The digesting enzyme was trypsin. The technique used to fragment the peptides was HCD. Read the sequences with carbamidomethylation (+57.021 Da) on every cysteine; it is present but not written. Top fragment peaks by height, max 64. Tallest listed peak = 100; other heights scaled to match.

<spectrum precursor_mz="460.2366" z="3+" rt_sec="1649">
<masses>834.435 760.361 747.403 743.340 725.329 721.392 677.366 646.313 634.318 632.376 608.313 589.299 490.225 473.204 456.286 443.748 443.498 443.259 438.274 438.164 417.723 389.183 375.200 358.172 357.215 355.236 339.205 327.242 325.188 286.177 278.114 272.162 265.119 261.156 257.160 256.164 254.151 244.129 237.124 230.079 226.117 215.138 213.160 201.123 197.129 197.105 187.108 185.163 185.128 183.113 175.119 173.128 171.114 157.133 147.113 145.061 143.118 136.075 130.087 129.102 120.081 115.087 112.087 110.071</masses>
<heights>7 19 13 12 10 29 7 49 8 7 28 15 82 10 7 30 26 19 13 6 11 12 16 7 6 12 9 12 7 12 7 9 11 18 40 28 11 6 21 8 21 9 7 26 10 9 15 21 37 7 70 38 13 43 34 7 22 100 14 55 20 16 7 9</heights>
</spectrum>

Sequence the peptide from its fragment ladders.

The precursor, m/z 460.2366 with charge state 3+, has neutral mass 1377.688 Da.

y ladder, read from the C-terminal end, beginning with water plus a proton (19.018):
y1 147.113: +128.095 = K
y2 261.156: +114.043 = N
y3 375.200: +114.044 = N
y4 490.225: +115.025 = D
y5 589.299: +99.074 = V
y6 646.313: +57.014 = G
y7 760.361: +114.048 = N
Last y ion to MH+: 618.33 = a gap that this step does not resolve

With a proton (1.007) as the starting point, the b ladder from the N-terminus reads:
b2 185.128: +184.121 = tentatively A + L/I, order unknown
b3 256.164: +71.036 = A
b4 355.236: +99.072 = V
b5 456.286: +101.050 = T

Given the precursor mass, the b ion at 456.286 and the y ion at 760.361 break bonds that are 163.06 apart: Y

These steps get as far as [gap 184.121]AVTYNGVDNNK, leaving the gaps open.

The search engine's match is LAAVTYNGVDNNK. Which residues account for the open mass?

Gap 184.121 -> LA (184.121)
The peptide's calculated mass is 1377.689 Da.

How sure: 99%
Fragment ions: imm. Y = 136.075, y4 = 490.225, y1-H2O = 129.102, y6 = 646.313, a2 = 157.133, VT-CO internal = 173.128, b2 = 185.128, y1 = 147.113, b3 = 256.164, VT internal = 201.123, AV-CO internal = 143.118, TY-CO internal = 237.124, y7 = 760.361, y2 = 261.156, y3 = 375.200, y5 = 589.299, y1-NH3 = 130.087, AV internal = 171.114, b5-H2O = 438.274, y7-NH3 = 743.340, b4 = 355.236, AVT-H2O internal = 254.151, TY internal = 265.119, y4-NH3 = 473.204, AVT internal = 272.162, DN internal = 230.079, b5 = 456.286, YN internal = 278.114, VT-H2O internal = 183.113, y3-NH3 = 358.172, y2-NH3 = 244.129